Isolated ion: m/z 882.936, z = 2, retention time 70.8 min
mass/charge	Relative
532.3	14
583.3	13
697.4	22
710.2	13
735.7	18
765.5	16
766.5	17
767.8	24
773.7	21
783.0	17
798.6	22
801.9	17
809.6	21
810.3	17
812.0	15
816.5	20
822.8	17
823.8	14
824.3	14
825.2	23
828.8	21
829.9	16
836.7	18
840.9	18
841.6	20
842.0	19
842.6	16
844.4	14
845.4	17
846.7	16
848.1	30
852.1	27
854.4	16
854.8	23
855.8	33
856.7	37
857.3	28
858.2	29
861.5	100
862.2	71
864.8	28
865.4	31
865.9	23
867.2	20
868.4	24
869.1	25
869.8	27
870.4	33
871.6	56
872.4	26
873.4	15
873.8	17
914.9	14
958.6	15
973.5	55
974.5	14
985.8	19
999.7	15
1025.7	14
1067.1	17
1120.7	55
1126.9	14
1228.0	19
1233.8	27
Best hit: AFQNALFYLNSFSDK (confidence 90%)
Elemental formula: C83H117N19O24 | Calculated mass: 1763.8519 Da | Explained intensity: 14% | Backbone bonds with an ion: 6 of 14 | Residues whose order the peaks leave open: A1-Q3, N4-A5, Y8-L9, S11-K15
Explained peaks:
- 583.3: y5
- 697.4: y6
- 973.5: y8
- 1120.7: y9
- 1233.8: y10
- 710.2: y12 2+
- 532.3: b5
- 974.5: y8 iso1

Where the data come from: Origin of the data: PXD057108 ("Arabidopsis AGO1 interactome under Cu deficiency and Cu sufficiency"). The sample was obtained from Arabidopsis thaliana. Experimental condition: strain: Col-0; material: seedlings; time: 12 days growth; extract: Strep-Tactin affinity purification of TST-AGO1 complexes. Proteins were proteolysed with trypsin. Instrument and fragmentation method: Orbitrap Fusion, CID. Fragment m/z values are accurate only to about 0.5.